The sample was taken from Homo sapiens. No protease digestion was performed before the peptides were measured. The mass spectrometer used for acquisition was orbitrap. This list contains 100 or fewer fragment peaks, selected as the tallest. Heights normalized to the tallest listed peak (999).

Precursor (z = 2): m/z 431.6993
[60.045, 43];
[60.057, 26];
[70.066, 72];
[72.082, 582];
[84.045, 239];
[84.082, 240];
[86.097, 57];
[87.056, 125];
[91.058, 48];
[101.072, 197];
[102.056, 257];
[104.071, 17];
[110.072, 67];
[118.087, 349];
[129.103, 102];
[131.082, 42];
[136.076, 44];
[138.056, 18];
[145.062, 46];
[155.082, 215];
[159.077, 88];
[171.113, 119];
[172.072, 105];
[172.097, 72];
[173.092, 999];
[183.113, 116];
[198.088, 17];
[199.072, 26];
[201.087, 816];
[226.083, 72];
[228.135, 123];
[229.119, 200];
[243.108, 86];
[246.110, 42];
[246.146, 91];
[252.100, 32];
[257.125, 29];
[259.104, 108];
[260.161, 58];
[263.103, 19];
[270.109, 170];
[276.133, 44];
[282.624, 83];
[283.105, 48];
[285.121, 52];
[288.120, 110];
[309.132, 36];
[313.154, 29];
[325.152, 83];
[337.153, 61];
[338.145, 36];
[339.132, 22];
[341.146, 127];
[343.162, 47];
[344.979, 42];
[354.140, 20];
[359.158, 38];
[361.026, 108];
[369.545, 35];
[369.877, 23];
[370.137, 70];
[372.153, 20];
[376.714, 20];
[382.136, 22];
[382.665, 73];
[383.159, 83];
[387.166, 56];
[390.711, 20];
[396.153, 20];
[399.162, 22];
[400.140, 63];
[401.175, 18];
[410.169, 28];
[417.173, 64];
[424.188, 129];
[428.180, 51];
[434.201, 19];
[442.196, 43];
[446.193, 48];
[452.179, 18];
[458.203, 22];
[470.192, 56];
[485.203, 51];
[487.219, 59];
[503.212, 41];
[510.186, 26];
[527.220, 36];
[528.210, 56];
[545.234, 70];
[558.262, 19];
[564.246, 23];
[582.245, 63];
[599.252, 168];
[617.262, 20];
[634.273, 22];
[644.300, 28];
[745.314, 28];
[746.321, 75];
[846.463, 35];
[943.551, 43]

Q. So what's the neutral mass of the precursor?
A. Evaluating 2 × (m/z − 1.00728) gives 861.384 Da.

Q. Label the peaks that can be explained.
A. y(1)+ = 118.087 | y(2)+ = 246.146 | b(2)+ = 201.087 | b(3)+ = 288.120 | b(4)+ = 359.158 | b(5)+ = 446.193 | b(6)+ = 503.212 | b(8)+ = 745.314 | y(2)-H2O+ = 228.135 | y(2)-NH3+ = 229.119 | y(3)-NH3+ = 343.162 | y(5)-NH3+ = 487.219 | y(7)-H2O+ = 644.300 | b(3)-H2O+ = 270.109 | b(4)-H2O+ = 341.146 | b(5)-H2O+ = 428.180 | b(6)-H2O+ = 485.203 | a(2)+ = 173.092 | internal SA-CO = 131.082 | internal SG = 145.062 | internal SA = 159.077 | internal GN = 172.072 | internal NQ = 243.108 | internal SAS = 246.110 | internal SGN = 259.104 | internal SGNQ = 387.166 | imm. S = 60.045 | imm. V = 72.082 | imm. E-H2O = 84.045 | imm. N = 87.056 | imm. Q = 101.072 | imm. E = 102.056

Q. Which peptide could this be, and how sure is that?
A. AESASGNQV
Assignment confidence: 99%